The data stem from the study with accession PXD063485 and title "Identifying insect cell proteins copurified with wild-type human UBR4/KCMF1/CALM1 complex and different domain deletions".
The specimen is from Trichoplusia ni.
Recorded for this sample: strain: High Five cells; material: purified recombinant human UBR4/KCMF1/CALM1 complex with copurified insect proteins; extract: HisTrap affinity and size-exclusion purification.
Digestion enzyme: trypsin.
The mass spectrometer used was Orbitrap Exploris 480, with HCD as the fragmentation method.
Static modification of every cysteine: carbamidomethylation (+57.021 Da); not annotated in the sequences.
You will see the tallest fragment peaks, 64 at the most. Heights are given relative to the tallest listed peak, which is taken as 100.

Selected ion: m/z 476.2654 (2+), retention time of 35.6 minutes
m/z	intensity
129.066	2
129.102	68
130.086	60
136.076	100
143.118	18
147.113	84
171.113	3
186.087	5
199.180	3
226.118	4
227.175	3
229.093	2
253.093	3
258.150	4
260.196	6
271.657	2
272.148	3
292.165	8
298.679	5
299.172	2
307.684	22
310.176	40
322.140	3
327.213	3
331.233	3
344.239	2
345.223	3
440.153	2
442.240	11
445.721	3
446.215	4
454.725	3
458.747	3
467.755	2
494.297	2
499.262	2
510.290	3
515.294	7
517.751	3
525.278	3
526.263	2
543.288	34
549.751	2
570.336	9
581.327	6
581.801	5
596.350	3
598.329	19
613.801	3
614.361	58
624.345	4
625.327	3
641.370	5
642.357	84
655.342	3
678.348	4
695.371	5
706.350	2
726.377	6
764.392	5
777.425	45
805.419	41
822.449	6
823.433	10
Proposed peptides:
- GLRDTVYK 99%
Elemental formula: C42H70N12O13 | Theoretical neutral mass: 950.5185 Da | Precursor error: -2.4 ppm | Explained intensity: 78% | Bonds covered: 6 of 7 | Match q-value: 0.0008 | Source protein: Single-stranded DNA-binding protein, mitochondrial (LOC113508427, A0A7E5X262) | Species: Trichoplusia ni
Assignments: y1-H2O at 129.102 | y1-NH3 at 130.086 | Y immonium at 136.076 | a2 at 143.118 | y1 at 147.113 | b2 at 171.113 | b5++ at 272.148 | y2-H2O at 292.165 | y2 at 310.176 | b3 at 327.213 | b4 at 442.240 | precursor-NH3++ at 467.755 | y4 at 510.290 | a5 at 515.294 | b5-H2O at 525.278 | b5-NH3 at 526.263 | b5 at 543.288 | a6 at 614.361 | b6-H2O at 624.345 | b6 at 642.357 | y6-NH3 at 764.392 | a7 at 777.425 | b7 at 805.419